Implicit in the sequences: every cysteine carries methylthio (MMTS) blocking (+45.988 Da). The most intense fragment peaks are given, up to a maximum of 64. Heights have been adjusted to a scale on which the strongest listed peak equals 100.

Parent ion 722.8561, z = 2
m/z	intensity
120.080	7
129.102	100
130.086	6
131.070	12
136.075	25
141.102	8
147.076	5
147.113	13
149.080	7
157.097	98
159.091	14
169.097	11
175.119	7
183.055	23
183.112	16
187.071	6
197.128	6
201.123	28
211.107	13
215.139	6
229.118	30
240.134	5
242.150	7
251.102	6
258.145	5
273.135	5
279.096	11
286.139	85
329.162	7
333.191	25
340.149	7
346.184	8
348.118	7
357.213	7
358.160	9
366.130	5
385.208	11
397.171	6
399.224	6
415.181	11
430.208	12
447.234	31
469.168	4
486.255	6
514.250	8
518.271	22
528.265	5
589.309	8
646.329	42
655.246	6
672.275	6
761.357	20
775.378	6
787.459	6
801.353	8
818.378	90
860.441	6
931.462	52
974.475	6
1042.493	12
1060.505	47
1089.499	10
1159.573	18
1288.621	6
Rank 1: GVEVELGDGAANWK
Confidence: 0.99
PTMs: none; Molecular formula: C63H97N17O22; Monoisotopic mass: 1443.6994 Da; Share of listed intensity explained: 76%; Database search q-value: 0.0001; Protein match: Bms1-type G domain-containing protein (AXG93_3265s1030, A0A176VMA5); Protein's organism: Marchantia polymorpha; Order not shown by the fragments: G1-V2
Annotation: 129.102: a2, 157.097: b2, 818.378: y8, 286.139: b3, 931.462: y9, 1060.505: y10, 646.329: y6, 447.234: y3, 229.118: int(VE), 201.123: int(VE-CO), 333.191: y2, 518.271: y4, 761.357: y7, 1159.573: y11, 159.091: Imm-W, 147.113: y1, 211.107: int(VE-H2O), 1042.493: y10-H2O, 430.208: y3-NH3, 385.208: b4, 415.181: int(ELGD), 358.160: int(EVE), 801.353: y8-NH3, 514.250: b5, 589.309: y5, 357.213: a4, 340.149: int(EVE-H2O), 486.255: a5, 399.224: int(VELG), 1288.621: y12, 130.086: y1-NH3, 258.145: a3

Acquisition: The sample analysed here came from Marchantia polymorpha. The peptides come from proteins digested with trypsin. MS/MS on Orbitrap Exploris 480, fragmentation by HCD.